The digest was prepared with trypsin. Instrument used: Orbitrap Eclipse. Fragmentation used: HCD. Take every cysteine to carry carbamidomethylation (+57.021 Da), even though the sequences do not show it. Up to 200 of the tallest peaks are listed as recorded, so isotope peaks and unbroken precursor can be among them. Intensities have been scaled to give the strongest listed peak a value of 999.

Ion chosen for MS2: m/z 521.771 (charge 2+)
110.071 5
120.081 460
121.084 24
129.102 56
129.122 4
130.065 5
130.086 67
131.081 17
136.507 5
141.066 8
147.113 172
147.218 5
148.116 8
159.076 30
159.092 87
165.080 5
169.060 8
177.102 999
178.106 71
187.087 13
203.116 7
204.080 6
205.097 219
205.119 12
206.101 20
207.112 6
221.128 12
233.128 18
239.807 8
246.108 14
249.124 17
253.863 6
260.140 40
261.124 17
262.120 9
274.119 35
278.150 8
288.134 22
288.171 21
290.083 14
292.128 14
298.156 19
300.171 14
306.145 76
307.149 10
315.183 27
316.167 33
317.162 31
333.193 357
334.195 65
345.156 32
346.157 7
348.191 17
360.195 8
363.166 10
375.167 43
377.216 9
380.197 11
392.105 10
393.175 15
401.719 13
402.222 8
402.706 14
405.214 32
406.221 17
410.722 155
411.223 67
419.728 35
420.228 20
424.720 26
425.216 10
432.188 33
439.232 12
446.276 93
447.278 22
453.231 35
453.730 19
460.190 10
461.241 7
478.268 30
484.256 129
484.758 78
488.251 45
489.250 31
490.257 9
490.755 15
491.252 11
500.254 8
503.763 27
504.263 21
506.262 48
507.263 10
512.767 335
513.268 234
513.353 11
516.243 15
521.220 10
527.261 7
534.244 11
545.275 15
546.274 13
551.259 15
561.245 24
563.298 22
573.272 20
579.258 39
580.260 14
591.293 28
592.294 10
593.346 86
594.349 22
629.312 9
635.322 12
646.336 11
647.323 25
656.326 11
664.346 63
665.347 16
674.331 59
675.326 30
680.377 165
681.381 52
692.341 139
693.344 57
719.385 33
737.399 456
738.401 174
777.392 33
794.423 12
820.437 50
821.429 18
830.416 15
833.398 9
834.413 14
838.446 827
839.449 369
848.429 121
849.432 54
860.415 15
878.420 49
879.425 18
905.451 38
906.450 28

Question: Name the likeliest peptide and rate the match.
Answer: GFTGSFLWK, probability 0.99

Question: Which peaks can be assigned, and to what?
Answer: 147.113 y1, 333.193 y2, 446.276 y3, 593.346 y4, 680.377 y5, 737.399 y6, 838.446 y7, 419.728 y7++, 205.097 b2, 306.145 b3, 363.166 b4, 129.102 y1-H2O, 130.086 y1-NH3, 315.183 y2-H2O, 316.167 y2-NH3, 719.385 y6-H2O, 360.195 y6-H2O++, 820.437 y7-H2O, 410.722 y7-H2O++, 484.256 y8-H2O++, 187.087 b2-H2O, 288.134 b3-H2O, 345.156 b4-H2O, 432.188 b5-H2O, 579.258 b6-H2O, 692.341 b7-H2O, 878.420 b8-H2O, 177.102 a2, 278.150 a3, 512.767 precursor-H2O++, 131.081 internal TG-CO, 141.066 internal TG-H2O, 159.076 internal TG, 221.128 internal FT-CO, 246.108 internal TGS, 249.124 internal FT, 274.119 internal GSF-H2O, 292.128 internal GSF, 300.171 internal LW, 348.191 internal SFL, 393.175 internal FTGS, 405.214 internal GSFL, 120.081 F immonium, 159.092 W immonium, 121.084 F immonium M+1, 148.116 y1 M+1, 178.106 a2 M+1, 206.101 b2 M+1, 307.149 b3 M+1, 334.195 y2 M+1, 346.157 b4-H2O M+1, 406.221 internal GSFL M+1, 411.223 y7-H2O++ M+1, 420.228 y7++ M+1, 447.278 y3 M+1, 484.758 y8-H2O++ M+1, 513.268 precursor-H2O++ M+1, 580.260 b6-H2O M+1, 594.349 y4 M+1, 681.381 y5 M+1, 693.344 b7-H2O M+1, 738.401 y6 M+1, 839.449 y7 M+1, 879.425 b8-H2O M+1